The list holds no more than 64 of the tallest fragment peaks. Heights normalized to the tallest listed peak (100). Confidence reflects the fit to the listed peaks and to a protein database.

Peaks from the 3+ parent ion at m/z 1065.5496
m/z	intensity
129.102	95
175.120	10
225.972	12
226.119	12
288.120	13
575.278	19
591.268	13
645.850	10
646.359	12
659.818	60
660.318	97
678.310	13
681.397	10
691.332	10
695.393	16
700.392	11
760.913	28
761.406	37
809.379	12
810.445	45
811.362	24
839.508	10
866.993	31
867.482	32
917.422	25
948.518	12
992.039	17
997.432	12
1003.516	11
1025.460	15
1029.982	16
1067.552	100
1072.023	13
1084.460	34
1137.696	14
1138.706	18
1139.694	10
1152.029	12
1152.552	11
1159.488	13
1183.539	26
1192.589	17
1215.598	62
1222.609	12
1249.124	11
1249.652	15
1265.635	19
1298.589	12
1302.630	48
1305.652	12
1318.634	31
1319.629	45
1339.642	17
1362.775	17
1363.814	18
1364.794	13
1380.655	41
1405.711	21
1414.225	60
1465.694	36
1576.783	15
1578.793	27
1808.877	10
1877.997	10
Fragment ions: y1 at 175.120 | b3 at 288.120 | y5 at 575.278 | y12^2+ at 659.818 | y12^2+ 13C at 660.318 | b7 at 700.392 | y7 at 809.379 | b17^2+ at 866.993 | y9 at 1025.460 | b11 at 1137.696 | b11 13C at 1138.706 | y12 at 1318.634 | y12 13C at 1319.629
Rank 1: SAEVSLLLKPVPQPEGSGSPPVSEFSPSESR
Confidence in the match: 0.90
Alternatives: none in contention
Modified residues: none | Formula: C140H224N36O49 | Calculated mass: 3193.6143 Da | Mass error: +4.0 ppm | Share of listed intensity explained: 24% | Bond coverage: 9 of 30 | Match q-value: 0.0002 | Observed mass: 3193.627 Da | Residues whose order the peaks leave open: S1-E3, V4-L7, L8-V11, P12-S17, G18-S19, P20-V22, S23-E24, F25-S26, P27-S30

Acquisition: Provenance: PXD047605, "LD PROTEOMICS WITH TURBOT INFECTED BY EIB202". The sample under study is from Scophthalmus maximus. The sample: material: liver lipid droplets; time: 48 hours post-injection; treatment: PBS injection (control). Protease used: trypsin. Tandem mass spectra were obtained on Q Exactive HF by means of HCD fragmentation.